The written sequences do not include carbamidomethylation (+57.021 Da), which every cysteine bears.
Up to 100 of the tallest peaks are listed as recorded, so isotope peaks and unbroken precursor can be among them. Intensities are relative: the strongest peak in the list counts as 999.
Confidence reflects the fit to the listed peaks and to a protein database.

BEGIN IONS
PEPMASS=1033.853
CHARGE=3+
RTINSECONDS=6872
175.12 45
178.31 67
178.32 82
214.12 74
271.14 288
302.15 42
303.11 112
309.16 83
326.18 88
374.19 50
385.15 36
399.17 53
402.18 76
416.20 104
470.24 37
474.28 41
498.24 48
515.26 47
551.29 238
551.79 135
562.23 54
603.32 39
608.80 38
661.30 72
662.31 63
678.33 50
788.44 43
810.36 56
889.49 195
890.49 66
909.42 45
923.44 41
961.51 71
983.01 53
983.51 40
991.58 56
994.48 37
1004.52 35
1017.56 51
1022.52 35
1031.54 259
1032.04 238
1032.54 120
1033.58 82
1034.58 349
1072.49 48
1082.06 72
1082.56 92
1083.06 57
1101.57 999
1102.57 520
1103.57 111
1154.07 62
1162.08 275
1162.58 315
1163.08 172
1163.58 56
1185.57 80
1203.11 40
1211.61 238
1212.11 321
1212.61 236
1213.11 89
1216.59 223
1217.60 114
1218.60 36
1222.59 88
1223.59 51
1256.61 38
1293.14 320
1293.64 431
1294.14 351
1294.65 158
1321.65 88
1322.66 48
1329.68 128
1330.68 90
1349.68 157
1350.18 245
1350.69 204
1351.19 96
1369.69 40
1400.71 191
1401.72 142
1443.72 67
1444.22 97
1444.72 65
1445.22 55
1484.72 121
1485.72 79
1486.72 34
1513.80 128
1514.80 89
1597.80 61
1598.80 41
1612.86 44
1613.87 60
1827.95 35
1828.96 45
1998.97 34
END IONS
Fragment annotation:
175.12 y(1)+
474.28 y(3)+
603.32 y(4)+
788.44 y(6)+
889.49 y(7)+
1004.52 y(8)+
1101.57 y(9)+
551.29 y(9)++
1216.59 y(10)+
608.80 y(10)++
1329.68 y(11)+
1400.71 y(12)+
1513.80 y(13)+
1612.86 y(14)+
1827.95 y(16)+
983.01 y(17)++
1031.54 y(18)++
1082.06 y(19)++
1162.08 y(20)++
1211.61 y(21)++
1293.14 y(22)++
1349.68 y(23)++
1443.72 y(25)++
214.12 b(2)+
271.14 b(3)+
402.18 b(4)+
515.26 b(5)+
678.33 b(6)+
1998.97 b(18)+
1203.11 y(21)-NH3++
385.15 b(4)-NH3+
498.24 b(5)-NH3+
661.30 b(6)-NH3+
374.19 a(4)+
302.15 internal GML
303.11 internal NGM
416.20 internal NGML
551.79 y(9)++ isotope
890.49 y(7)+ isotope
983.51 y(17)++ isotope
1032.04 y(18)++ isotope
1032.54 y(18)++ 2nd isotope
1082.56 y(19)++ isotope
1083.06 y(19)++ 2nd isotope
1102.57 y(9)+ isotope
1103.57 y(9)+ 2nd isotope
1162.58 y(20)++ isotope
1163.08 y(20)++ 2nd isotope
1163.58 y(20)++ 3rd isotope
1212.11 y(21)++ isotope
1212.61 y(21)++ 2nd isotope
1213.11 y(21)++ 3rd isotope
1217.60 y(10)+ isotope
1218.60 y(10)+ 2nd isotope
1293.64 y(22)++ isotope
1294.14 y(22)++ 2nd isotope
1294.65 y(22)++ 3rd isotope
1330.68 y(11)+ isotope
1350.18 y(23)++ isotope
1350.69 y(23)++ 2nd isotope
1351.19 y(23)++ 3rd isotope
1401.72 y(12)+ isotope
1444.22 y(25)++ isotope
1444.72 y(25)++ 2nd isotope
1445.22 y(25)++ 3rd isotope
1514.80 y(13)+ isotope
1613.87 y(14)+ isotope
1828.96 y(16)+ isotope
Ranked matches:
1. VNGMLYVCTPHSQVIALDPDTGKEIWR - 0.98
PTMs: only the fixed ones
Explained intensity: 81%
Bond coverage: 22 of 26
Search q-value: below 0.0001

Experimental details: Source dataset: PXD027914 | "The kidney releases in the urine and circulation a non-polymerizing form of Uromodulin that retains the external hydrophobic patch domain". The sample: organism: Homo sapiens; method: Orbitrap Fusion Lumos, trypsin digest, EThcD. For digestion, trypsin was used. Fragmented by HCD.